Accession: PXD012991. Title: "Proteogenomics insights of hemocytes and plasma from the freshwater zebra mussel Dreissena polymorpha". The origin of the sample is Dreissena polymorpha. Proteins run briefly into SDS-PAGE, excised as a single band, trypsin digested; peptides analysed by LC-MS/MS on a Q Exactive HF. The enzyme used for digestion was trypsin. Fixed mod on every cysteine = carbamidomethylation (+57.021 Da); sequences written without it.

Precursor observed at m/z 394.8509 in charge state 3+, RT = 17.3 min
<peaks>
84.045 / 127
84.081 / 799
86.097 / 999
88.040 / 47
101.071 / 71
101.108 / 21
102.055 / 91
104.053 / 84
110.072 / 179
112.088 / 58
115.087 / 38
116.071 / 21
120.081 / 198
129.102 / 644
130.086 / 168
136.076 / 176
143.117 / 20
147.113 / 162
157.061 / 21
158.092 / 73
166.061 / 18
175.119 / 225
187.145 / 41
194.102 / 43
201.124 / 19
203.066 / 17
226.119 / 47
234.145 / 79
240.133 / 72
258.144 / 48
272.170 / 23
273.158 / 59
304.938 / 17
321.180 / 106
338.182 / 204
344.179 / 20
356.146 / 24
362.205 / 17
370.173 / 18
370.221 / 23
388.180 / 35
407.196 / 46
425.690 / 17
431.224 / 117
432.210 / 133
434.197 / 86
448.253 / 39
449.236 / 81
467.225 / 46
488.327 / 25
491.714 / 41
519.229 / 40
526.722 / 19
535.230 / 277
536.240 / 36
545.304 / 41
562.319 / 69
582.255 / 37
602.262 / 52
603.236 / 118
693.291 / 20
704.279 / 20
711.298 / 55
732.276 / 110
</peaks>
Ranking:
  ISDREDEYR (confidence 0.99)
Modifications: none
Chemical formula: C48H75N15O20
Error: -0.3 ppm
Explained intensity: 40%
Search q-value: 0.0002
Protein match: TOG domain-containing protein (DPMN_058383, A0A9D4HG22)
Taxon: Dreissena polymorpha
Precursor neutral mass: 1181.531 Da
Identified fragments: 175.12 y1 +R; 338.18 y2 +Y; 467.23 y3 +E; 582.26 y4 +D; 711.30 y5 +E; 356.15 y5^2+; 434.20 y6^2+ +R; 491.71 y7^2+ +D; 535.23 y8^2+ +S; 201.12 b2 +IS; 158.09 y1-17; 693.29 y5-18; 425.69 y6-17^2+; 526.72 y8-17^2+; 84.05 immonium E-18; 86.10 immonium L/I; 88.04 immonium D; 102.06 immonium E; 112.09 immonium R-17; 136.08 immonium Y